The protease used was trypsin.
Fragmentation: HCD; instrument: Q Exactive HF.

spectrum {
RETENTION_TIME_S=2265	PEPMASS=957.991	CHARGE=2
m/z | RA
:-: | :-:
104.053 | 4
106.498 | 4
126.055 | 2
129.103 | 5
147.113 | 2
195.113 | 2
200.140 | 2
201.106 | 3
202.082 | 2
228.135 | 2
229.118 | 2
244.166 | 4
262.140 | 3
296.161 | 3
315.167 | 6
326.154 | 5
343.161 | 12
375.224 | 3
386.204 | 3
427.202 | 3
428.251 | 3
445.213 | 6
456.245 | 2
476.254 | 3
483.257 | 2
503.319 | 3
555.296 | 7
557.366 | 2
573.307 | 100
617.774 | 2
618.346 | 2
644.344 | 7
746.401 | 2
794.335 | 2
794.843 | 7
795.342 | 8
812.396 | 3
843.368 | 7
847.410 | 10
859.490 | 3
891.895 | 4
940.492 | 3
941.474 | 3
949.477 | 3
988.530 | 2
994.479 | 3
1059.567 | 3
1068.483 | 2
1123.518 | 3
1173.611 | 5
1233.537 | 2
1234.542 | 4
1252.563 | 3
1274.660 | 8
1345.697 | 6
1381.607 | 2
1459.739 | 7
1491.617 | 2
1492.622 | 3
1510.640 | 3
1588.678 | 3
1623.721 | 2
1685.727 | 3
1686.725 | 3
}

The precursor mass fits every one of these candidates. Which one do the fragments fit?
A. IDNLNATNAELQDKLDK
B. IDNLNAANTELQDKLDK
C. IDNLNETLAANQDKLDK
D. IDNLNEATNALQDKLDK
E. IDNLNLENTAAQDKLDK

Option A: IDNLNATNAELQDKLDK.

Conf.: secure
Assigned peaks: [(147.113, "y1+"), (262.140, "y2+"), (375.224, "y3+"), (503.319, "y4+"), (618.346, "y5+"), (746.401, "y6+"), (859.490, "y7+"), (988.530, "y8+"), (1059.567, "y9+"), (1173.611, "y10+"), (1274.660, "y11+"), (1345.697, "y12+"), (1459.739, "y13+"), (229.118, "b2+"), (343.161, "b3+"), (456.245, "b4+"), (129.103, "y1-H2O+"), (315.167, "a3+"), (428.251, "a4+"), (949.477, "precursor-NH3++")]